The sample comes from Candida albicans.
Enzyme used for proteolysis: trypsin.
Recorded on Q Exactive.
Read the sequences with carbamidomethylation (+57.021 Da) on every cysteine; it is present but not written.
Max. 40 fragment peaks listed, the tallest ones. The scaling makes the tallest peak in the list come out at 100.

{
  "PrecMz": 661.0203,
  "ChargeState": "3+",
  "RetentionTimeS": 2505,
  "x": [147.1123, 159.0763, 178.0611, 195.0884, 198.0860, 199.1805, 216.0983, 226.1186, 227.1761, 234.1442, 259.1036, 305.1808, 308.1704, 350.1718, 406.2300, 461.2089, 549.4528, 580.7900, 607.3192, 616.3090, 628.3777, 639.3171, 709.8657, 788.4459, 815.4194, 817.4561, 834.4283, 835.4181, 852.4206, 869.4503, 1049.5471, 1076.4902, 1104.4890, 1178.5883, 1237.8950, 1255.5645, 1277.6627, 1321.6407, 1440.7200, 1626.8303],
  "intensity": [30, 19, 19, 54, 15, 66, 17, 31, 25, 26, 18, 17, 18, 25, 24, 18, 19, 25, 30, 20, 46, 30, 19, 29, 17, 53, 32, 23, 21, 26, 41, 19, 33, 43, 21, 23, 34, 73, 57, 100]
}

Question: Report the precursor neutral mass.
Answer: From (m/z − 1.00728) × 3 we get 1980.039 Da.

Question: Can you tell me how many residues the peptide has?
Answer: 18 residues.

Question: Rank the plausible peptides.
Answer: ILQSVYVESKGEIETASK
Reliability: 0.99

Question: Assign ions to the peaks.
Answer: 1626.8303 y15, 199.1805 a2, 1440.7200 y13, 1178.5883 y11, 1049.5471 y10, 1277.6627 y12, 834.4283 y8, 147.1123 y1, 234.1442 y2, 227.1761 b2, 580.7900 y11-H2O(2+), 350.1718 internal SVY, 406.2300 y4, 159.0763 internal AS, 305.1808 y3, 216.0983 internal QS, 198.0860 internal QS-H2O

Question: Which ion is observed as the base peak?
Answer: Peak m/z 1626.8303 -> y15: the last 15 residues (SVYVESKGEIETASK), charge 1+.

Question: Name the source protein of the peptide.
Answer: ER membrane protein complex subunit 2 (CAALFM_C504550WA, A0A1D8PNZ8), residues 101 to 118.

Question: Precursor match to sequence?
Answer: Using the theoretical m/z of 661.0211, one obtains an error of -1.2 ppm.

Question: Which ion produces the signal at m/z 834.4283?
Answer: It is y8 at m/z 834.4283: the last 8 residues (GEIETASK), charge 1+.